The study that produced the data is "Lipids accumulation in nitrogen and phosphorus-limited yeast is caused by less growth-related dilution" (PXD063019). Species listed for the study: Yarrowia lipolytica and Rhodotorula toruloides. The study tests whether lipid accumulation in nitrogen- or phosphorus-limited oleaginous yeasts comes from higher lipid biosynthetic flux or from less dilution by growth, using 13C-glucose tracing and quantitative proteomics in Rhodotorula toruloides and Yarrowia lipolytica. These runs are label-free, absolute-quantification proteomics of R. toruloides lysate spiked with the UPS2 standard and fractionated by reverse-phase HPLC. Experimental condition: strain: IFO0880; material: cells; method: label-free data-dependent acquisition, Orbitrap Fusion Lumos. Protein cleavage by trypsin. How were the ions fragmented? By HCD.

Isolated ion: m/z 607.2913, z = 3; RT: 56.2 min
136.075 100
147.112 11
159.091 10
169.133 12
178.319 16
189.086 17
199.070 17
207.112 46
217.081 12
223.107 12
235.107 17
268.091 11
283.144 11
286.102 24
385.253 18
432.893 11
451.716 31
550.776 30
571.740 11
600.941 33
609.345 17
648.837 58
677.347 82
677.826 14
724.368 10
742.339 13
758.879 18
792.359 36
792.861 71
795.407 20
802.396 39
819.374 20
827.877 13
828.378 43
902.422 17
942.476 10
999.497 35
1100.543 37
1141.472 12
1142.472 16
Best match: DTSYGPVTGFADSHPLR
How sure: confident
Mods: none | Formula: C80H118N22O27 | Monoisotopic mass: 1818.8537 Da | Explained intensity: 53% | Bonds covered: 11 of 16 | Neutral mass: 1818.852 Da | Order not shown by the fragments: D1-T2, P6-V7, S13-H14, P15-R17
Interpreted peaks:
136.075 100 Y immonium
147.112 11 ?
159.091 10 ?
169.133 12 ?
178.319 16 ?
189.086 17 a2+
199.070 17 b2-H2O+
207.112 46 ?
217.081 12 b2+
223.107 12 ?
235.107 17 ?
268.091 11 ?
283.144 11 ?
286.102 24 b3-H2O+
385.253 18 y3+
432.893 11 ?
451.716 31 ?
550.776 30 y10++
571.740 11 ?
600.941 33 ?
609.345 17 y5+
648.837 58 y12++
677.347 82 y13++
677.826 14 ?
724.368 10 y6+
742.339 13 ?
758.879 18 y14++
792.359 36 ?
792.861 71 ?
795.407 20 y7+
802.396 39 y15++
819.374 20 ?
827.877 13 ?
828.378 43 ?
902.422 17 ?
942.476 10 y8+
999.497 35 y9+
1100.543 37 y10+
1141.472 12 ?
1142.472 16 ?